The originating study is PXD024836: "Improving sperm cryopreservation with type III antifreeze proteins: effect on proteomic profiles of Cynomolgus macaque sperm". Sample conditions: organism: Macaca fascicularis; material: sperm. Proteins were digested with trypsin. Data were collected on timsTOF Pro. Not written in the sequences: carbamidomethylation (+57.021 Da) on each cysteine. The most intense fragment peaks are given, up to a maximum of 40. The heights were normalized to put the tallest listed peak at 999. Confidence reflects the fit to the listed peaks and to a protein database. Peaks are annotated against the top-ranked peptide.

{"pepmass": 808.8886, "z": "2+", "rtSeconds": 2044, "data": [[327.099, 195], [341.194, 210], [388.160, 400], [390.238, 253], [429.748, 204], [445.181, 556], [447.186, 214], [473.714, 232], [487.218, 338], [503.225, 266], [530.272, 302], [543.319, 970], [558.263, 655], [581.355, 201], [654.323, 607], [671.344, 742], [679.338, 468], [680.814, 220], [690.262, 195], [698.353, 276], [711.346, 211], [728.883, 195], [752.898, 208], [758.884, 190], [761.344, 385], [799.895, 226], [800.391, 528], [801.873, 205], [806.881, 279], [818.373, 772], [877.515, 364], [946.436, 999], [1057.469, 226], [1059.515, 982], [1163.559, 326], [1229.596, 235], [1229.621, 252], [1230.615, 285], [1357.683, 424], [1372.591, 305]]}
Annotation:
ion	m/z
y8	946.436
y9	1059.515
y5	543.319
y7	818.373
b6	671.344
b5	558.263
b6-NH3	654.323
b4	445.181
precursor-NH3^2	800.391
y12^2	679.338
y12	1357.683
b3	388.160
y9^2	530.272
y11 M+1	1230.615
y11	1229.621
y8^2	473.714
precursor-H2O^2	799.895
y13^2	728.883
Possible peptides: {"CVQGILQCDPGTIR": "firm, 99%"}
Elemental formula: C66H113N21O22S2; Explained intensity: 64%; Bonds covered: 8 of 13